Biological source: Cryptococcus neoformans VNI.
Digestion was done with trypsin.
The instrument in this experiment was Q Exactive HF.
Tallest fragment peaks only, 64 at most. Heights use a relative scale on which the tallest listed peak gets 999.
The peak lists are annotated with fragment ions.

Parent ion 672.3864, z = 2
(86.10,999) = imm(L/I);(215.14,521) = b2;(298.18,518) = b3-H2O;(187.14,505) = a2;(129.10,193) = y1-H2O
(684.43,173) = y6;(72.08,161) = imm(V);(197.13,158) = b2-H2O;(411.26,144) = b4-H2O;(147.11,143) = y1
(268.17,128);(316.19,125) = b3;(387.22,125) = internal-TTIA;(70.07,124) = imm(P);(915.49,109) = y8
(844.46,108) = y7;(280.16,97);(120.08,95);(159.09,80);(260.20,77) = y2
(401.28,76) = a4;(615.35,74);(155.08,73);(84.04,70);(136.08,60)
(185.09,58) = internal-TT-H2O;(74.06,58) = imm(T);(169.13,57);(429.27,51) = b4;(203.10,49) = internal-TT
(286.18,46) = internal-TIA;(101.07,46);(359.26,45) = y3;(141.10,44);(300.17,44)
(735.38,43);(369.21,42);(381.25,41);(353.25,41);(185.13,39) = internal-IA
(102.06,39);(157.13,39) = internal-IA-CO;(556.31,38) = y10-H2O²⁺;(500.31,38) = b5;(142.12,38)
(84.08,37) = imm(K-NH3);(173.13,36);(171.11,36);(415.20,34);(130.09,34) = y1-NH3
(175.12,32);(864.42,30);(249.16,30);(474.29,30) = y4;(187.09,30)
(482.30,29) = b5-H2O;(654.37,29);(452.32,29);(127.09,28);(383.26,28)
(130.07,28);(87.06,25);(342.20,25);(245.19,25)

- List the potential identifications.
  ITTIAC(cam)PIDVLK [99%]
Likely also present: GPLLVEGDFIQR/2 at m/z 672.37, with b2 = 155.08 | y1 = 175.12 | b3 = 268.17 | b4 = 381.25 | y6 = 735.38 | y7 = 864.42